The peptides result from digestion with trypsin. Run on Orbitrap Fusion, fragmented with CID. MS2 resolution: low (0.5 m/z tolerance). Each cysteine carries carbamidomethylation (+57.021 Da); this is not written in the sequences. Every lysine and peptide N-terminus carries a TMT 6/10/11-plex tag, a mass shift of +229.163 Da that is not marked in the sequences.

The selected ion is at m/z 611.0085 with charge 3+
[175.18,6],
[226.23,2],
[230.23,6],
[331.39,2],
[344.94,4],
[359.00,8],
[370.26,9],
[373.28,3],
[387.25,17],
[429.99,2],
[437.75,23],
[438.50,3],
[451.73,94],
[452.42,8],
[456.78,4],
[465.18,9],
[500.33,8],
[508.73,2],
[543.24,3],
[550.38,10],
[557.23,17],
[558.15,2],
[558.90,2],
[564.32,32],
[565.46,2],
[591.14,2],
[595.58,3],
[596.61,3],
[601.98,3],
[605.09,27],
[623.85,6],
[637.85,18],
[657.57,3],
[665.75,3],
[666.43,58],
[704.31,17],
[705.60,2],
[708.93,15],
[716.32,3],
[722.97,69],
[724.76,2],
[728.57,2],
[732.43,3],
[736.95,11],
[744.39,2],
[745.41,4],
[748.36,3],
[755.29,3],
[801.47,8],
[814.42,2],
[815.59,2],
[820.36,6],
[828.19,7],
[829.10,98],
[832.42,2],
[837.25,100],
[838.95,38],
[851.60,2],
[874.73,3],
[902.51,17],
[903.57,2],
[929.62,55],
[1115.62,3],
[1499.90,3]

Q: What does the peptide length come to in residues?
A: 12 residues long.

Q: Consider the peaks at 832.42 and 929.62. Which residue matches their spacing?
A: Between the peaks lies a gap of 97.20, matching proline (P), for which the residue mass is 97.05.

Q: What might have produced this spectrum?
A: EKGEPQFGLPDR, high

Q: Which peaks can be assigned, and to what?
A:
829.10: b_11++
451.73: b_4++
722.97: b_9++
666.43: b_8++
929.62: y_8
564.32: b_6++
605.09: parent-H2O+++
637.85: b_7++
704.31: y_6
902.51: b_4
387.25: y_3
557.23: y_5
736.95: y_11++
370.26: y_3-NH3
465.18: y_8++
359.00: b_2++ or b_1
500.33: y_4
175.18: y_1
745.41: a_3
716.32: b_2
1115.62: y_10
832.42: y_7
558.15: y_5 M+1
903.57: b_4 M+1

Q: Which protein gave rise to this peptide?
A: Transmembrane protein (PAPYR_2626, A0ABQ8US48), residues 305 to 316.